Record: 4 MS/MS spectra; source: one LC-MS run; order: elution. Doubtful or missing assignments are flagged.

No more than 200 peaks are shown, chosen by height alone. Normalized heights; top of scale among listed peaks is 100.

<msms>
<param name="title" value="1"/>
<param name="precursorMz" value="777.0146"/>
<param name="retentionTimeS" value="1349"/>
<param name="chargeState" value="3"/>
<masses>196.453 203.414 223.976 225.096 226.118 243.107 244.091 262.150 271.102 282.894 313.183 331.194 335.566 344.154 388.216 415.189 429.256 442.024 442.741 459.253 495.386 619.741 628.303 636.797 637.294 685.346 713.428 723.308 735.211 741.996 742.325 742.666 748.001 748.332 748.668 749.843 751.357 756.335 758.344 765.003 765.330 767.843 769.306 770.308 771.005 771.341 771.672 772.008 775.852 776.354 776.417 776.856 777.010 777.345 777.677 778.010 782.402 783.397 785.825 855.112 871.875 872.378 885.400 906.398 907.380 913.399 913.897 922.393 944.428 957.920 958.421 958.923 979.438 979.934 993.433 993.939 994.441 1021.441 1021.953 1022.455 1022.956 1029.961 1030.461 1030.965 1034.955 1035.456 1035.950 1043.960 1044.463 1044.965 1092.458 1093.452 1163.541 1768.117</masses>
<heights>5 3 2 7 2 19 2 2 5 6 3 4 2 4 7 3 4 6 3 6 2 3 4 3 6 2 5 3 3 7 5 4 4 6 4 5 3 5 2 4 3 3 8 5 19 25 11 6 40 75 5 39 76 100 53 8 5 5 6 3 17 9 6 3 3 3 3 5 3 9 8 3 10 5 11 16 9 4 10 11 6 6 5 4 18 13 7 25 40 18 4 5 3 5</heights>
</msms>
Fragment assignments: 243.107 = y2, 344.154 = y3, 415.189 = y4, 628.303 = b5, 885.400 = b8, 636.797 = b12²⁺, 749.843 = b14²⁺, 871.875 = b16²⁺, 922.393 = b17²⁺, 957.920 = b18²⁺, 993.433 = b19²⁺, 1043.960 = b20²⁺, 225.096 = y2-H2O, 906.398 = y18-H2O²⁺, 913.399 = b17-H2O²⁺, 1034.955 = b20-H2O²⁺, 771.005 = p-H2O³⁺, 777.010 = p³⁺, 771.341 = p-H2O³⁺+i, 771.672 = p-H2O³⁺+2i, 772.008 = p-H2O³⁺+3i, 777.345 = p³⁺+i, 777.677 = p³⁺+2i, 778.010 = p³⁺+3i, 872.378 = b16²⁺+i, 913.897 = b17-H2O²⁺+i, 958.421 = b18²⁺+i, 958.923 = b18²⁺+2i, 993.939 = b19²⁺+i, 994.441 = b19²⁺+2i, 1035.456 = b20-H2O²⁺+i, 1035.950 = b20-H2O²⁺+2i, 1044.463 = b20²⁺+i, 1044.965 = b20²⁺+2i
Top hit: VRDEQAGESGSRPEEDTAATHS (confidence 0.90)
Precursor error: +0.2 ppm
Protein: Ubiquinone biosynthesis O-methyltransferase, mitochondrial (COQ3, A0A671VZA6)
Protein positions: 320-341

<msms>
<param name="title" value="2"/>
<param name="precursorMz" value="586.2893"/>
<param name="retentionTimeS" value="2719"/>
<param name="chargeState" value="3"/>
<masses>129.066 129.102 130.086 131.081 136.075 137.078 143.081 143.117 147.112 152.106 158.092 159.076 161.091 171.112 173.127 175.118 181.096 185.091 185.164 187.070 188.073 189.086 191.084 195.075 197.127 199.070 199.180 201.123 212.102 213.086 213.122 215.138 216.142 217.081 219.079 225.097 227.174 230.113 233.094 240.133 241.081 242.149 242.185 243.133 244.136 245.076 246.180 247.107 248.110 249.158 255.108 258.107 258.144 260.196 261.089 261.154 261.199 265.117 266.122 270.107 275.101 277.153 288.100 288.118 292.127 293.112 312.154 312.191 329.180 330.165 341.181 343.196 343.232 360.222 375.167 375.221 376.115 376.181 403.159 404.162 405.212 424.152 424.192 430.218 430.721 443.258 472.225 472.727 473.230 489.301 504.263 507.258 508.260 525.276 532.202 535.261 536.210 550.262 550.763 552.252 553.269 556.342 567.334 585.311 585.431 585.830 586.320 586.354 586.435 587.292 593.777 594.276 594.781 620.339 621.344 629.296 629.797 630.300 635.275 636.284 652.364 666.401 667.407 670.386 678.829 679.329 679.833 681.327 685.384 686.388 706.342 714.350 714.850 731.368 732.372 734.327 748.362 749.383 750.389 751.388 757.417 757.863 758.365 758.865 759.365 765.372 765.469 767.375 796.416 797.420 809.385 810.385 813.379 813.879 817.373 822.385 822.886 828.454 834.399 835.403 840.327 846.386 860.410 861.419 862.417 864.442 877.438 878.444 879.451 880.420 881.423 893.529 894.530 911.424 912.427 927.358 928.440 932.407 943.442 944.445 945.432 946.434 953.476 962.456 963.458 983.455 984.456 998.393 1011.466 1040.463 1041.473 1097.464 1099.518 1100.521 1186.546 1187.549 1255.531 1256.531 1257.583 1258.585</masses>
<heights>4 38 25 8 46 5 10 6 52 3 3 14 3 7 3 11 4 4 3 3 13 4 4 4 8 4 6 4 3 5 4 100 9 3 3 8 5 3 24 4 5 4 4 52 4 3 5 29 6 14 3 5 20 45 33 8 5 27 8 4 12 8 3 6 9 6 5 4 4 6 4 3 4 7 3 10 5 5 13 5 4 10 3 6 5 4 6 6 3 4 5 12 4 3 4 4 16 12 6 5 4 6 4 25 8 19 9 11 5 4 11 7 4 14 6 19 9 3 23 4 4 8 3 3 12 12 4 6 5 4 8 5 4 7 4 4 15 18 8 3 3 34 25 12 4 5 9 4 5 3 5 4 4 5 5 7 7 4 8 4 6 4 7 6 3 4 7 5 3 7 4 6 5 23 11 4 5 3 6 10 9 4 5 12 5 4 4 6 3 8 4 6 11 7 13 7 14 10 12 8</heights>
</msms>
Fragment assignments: 147.112 = y1, 260.196 = y2, 375.221 = y3, 504.263 = y4, 706.342 = y6, 834.399 = y7, 962.456 = y8, 1099.518 = y9, 550.262 = y9²⁺, 1186.546 = y10, 593.777 = y10²⁺, 1257.583 = y11, 629.296 = y11²⁺, 678.829 = y12²⁺, 714.350 = y13²⁺, 757.863 = y14²⁺, 822.385 = y15²⁺, 243.133 = b2, 330.165 = b3, 129.102 = y1-H2O, 130.086 = y1-NH3, 242.185 = y2-H2O, 817.373 = y7-NH3, 944.445 = y8-H2O, 945.432 = y8-NH3, 472.727 = y8-H2O²⁺, 813.379 = y15-H2O²⁺, 813.879 = y15-NH3²⁺, 312.154 = b3-H2O, 553.269 = b11-NH3²⁺, 215.138 = a2, 131.081 = int(SA-CO), 143.117 = int(AV-CO), 159.076 = int(SA), 171.112 = int(AV), 189.086 = int(ES-CO), 199.070 = int(ES-H2O), 217.081 = int(ES), 225.097 = int(SH), 233.094 = int(ME-CO), 240.133 = int(SAV-H2O), 242.149 = int(AVA), 245.076 = int(ED), 258.144 = int(SAV), 261.089 = int(ME), 266.122 = int(HQ), 270.107 = int(ESA-H2O), 288.118 = int(ESA), 329.180 = int(SAVA), 376.115 = int(MED), 424.192 = int(ASHQ), 216.142 = a2+i, 244.136 = b2+i, 261.199 = y2+i, 473.230 = y8-H2O²⁺+i, 550.763 = y9²⁺+i, 594.276 = y10²⁺+i, 594.781 = y10²⁺+2i, 629.797 = y11²⁺+i, 630.300 = y11²⁺+2i, 679.329 = y12²⁺+i, 679.833 = y12²⁺+2i, 714.850 = y13²⁺+i, 758.365 = y14²⁺+i, 758.865 = y14²⁺+2i, 759.365 = y14²⁺+3i, 822.886 = y15²⁺+i, 835.403 = y7+i, 946.434 = y8-NH3+i, 963.458 = y8+i, 1100.521 = y9+i, 1187.549 = y10+i, 1258.585 = y11+i
Top hit: LESAVASHQQAMEDLK (confidence 0.99)
Precursor error: -0.0 ppm
Protein: CAP-Gly domain containing linker protein 1 (CLIP1, A0A671VVG4)
Protein positions: 607-622
Likely also present: EYQELM(ox)NVK [z=2] - 246.180 = y2, 293.112 = b2, 360.222 = y3, 507.258 = y4, 620.339 = y5, 749.383 = y6, 877.438 = y7

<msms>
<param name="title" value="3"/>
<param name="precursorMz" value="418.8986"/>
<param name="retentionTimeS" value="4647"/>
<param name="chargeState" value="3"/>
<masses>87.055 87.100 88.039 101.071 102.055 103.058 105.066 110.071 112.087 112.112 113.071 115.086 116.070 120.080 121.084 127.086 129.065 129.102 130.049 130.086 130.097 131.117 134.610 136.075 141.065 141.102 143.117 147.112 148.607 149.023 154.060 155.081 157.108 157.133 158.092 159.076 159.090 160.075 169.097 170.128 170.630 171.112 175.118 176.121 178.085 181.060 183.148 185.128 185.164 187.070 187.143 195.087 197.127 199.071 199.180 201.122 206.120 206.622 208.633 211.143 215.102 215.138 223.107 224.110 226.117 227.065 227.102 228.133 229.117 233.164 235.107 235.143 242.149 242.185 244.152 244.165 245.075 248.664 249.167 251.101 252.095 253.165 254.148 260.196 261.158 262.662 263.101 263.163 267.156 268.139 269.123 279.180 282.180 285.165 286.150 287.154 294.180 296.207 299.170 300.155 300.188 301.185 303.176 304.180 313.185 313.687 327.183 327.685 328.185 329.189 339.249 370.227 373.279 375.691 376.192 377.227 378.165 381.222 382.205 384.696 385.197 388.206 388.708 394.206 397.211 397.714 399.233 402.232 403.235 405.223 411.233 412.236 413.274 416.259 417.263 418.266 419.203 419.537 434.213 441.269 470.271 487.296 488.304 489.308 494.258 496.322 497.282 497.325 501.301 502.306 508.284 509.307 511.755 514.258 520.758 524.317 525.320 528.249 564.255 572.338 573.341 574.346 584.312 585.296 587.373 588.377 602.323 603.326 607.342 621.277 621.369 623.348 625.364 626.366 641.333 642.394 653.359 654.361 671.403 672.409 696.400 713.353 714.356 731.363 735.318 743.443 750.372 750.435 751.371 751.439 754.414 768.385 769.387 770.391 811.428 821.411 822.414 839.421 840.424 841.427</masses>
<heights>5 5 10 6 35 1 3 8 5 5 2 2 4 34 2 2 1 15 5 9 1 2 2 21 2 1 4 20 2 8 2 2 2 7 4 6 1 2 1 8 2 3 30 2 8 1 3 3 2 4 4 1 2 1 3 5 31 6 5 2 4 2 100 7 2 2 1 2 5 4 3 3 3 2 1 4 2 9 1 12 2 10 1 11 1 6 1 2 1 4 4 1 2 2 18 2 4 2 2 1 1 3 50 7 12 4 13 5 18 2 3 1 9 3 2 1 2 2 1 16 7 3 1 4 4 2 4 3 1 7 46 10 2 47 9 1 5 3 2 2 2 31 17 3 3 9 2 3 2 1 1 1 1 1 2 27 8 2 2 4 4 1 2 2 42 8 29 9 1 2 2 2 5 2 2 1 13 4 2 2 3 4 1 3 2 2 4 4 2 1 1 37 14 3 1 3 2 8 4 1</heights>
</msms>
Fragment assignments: 175.118 = y1, 416.259 = y3, 208.633 = y3²⁺, 487.296 = y4, 244.152 = y4²⁺, 572.338 = y9²⁺, 768.385 = b6, 384.696 = b6²⁺, 839.421 = b7, 157.108 = y1-H2O, 158.092 = y1-NH3, 399.233 = y3-NH3, 470.271 = y4-NH3, 750.372 = b6-H2O, 375.691 = b6-H2O²⁺, 821.411 = b7-H2O, 197.127 = a2, 811.428 = a7, 101.071 = Imm-Q, 112.087 = Imm-R-NH3, 176.121 = y1+i, 376.192 = b6-H2O²⁺+i, 385.197 = b6²⁺+i, 417.263 = y3+i, 418.266 = y3+2i, 488.304 = y4+i, 489.308 = y4+2i, 751.371 = b6-H2O+i, 769.387 = b6+i, 770.391 = b6+2i, 822.414 = b7-H2O+i, 840.424 = b7+i, 841.427 = b7+2i
Top hit: (pyro)-QLARRC(cam)AQLR (confidence 0.55) / (pyro)-QLARRC(cam)ALQR (confidence 0.15)
The peaks leave doubt about the order of one residue pair.
Likely also present: AGVAPLAVAVTGPK [z=3] - 129.065 = b2, 147.112 = y1, 228.133 = b3, 244.165 = y2, 299.170 = b4, 301.185 = y3, 402.232 = y4, 501.301 = y5, 509.307 = b6, 671.403 = y7

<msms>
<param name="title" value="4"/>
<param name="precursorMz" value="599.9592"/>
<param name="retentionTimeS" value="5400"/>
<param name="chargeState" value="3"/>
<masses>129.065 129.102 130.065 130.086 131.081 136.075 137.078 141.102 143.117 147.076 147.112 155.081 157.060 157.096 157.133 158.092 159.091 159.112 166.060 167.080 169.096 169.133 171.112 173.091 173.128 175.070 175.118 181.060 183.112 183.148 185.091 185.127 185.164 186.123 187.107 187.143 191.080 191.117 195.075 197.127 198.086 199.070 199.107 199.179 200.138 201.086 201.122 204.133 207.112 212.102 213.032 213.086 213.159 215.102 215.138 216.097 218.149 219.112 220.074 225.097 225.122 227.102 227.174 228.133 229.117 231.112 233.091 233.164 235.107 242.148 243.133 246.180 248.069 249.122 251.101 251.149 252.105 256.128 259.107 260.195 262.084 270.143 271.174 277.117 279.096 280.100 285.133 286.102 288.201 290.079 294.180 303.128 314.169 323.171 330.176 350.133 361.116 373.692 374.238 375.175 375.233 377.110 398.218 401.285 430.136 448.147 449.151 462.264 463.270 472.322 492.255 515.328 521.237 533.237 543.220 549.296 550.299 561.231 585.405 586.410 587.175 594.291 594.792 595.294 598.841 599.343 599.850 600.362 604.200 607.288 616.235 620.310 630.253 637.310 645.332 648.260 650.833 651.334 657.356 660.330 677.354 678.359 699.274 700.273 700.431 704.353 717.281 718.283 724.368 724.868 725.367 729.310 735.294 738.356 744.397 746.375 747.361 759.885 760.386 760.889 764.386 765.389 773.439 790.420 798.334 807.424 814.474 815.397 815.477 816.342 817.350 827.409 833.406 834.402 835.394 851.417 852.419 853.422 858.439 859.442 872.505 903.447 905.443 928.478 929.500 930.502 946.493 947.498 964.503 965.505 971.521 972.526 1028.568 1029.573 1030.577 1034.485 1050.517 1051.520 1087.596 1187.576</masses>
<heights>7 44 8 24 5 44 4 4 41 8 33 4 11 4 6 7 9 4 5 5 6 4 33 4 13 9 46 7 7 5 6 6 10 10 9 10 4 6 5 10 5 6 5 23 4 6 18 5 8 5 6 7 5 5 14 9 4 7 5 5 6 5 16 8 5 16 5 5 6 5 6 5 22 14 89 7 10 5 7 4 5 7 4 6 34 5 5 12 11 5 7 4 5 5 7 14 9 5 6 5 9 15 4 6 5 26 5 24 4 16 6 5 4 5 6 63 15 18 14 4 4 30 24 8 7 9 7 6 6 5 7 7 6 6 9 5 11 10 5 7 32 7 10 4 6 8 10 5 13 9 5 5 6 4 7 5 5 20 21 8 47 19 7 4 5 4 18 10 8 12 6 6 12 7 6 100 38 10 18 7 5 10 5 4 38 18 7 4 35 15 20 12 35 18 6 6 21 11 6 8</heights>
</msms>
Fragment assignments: 175.118 = y1, 288.201 = y2, 375.233 = y3, 462.264 = y4, 549.296 = y5, 677.354 = y6, 764.386 = y7, 851.417 = y8, 964.503 = y9, 248.069 = b2, 377.110 = b3, 448.147 = b4, 561.231 = b5, 648.260 = b6, 735.294 = b7, 1034.485 = b10, 158.092 = y1-NH3, 271.174 = y2-NH3, 660.330 = y6-NH3, 330.176 = y6-H2O²⁺, 746.375 = y7-H2O, 747.361 = y7-NH3, 373.692 = y7-H2O²⁺, 833.406 = y8-H2O, 946.493 = y9-H2O, 430.136 = b4-H2O, 543.220 = b5-H2O, 630.253 = b6-H2O, 717.281 = b7-H2O, 220.074 = a2, 533.237 = a5, 303.128 = int(SSQ), 314.169 = int(EAL), 361.116 = int(C(cam)EA), 449.151 = b4+i, 463.270 = y4+i, 550.299 = y5+i, 678.359 = y6+i, 718.283 = b7-H2O+i, 765.389 = y7+i, 852.419 = y8+i, 853.422 = y8+2i, 947.498 = y9-H2O+i, 965.505 = y9+i
Top hit: SC(cam)EALSSVLSSQSSSLR (confidence 0.50) / SC(cam)EALSSVISSQSSSLR (confidence 0.50)
The sequence fits with Ile and with Leu.

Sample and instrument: This one is from Sparus aurata. Recorded for this sample: material: skin mucus; treatment: hypoxia. Proteolytic enzyme: trypsin. The spectra were recorded on Q Exactive.